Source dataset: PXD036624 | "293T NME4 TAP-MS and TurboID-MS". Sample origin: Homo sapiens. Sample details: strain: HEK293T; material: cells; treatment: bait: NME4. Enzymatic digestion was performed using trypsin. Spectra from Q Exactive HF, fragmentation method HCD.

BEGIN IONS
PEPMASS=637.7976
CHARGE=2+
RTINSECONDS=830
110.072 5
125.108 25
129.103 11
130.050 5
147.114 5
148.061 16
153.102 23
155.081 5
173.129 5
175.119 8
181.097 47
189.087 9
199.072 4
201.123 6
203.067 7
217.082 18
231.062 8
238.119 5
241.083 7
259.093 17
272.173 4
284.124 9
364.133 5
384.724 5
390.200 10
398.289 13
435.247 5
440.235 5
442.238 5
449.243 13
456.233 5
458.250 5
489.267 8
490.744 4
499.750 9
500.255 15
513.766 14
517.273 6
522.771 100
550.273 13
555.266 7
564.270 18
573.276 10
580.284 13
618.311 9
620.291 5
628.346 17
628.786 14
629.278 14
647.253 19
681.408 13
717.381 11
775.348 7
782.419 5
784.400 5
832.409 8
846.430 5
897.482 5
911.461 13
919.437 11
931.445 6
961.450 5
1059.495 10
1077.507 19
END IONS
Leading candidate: DDIRKPGESEE - 99%
PTMs: none; Calculated mass: 1273.5786 Da; Mass error: +1.6 ppm; Intensity explained: 52%; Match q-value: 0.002; From protein: T-complex protein 1 subunit epsilon (CCT5, P48643); Taxon: Homo sapiens; Precursor neutral mass: 1273.581 Da; Termini: one end was not made by the enzyme; Residues whose order the peaks leave open: P6-G7
Annotated peaks: 130.050 = y(1)-H2O | 148.061 = y(1) | 155.081 = internal PG | 189.087 = internal ES-CO | 199.072 = internal ES-H2O | 203.067 = a(2) | 217.082 = internal ES | 231.062 = b(2) | 259.093 = y(2)-H2O | 284.124 = internal PGE | 364.133 = y(3) | 398.289 = internal IRK | 456.233 = b(8)^2 | 490.744 = b(9)-H2O^2 | 499.750 = b(9)^2 | 513.766 = y(9)-H2O^2 | 522.771 = y(9)^2 | 555.266 = b(10)-H2O^2 | 564.270 = b(10)^2 | 580.284 = y(10)^2 | 628.346 = b(5) | 628.786 = parent-H2O^2 | 629.278 = parent-NH3^2 | 647.253 = y(6) | 775.348 = y(7) | 782.419 = b(7) | 911.461 = b(8) | 931.445 = y(8)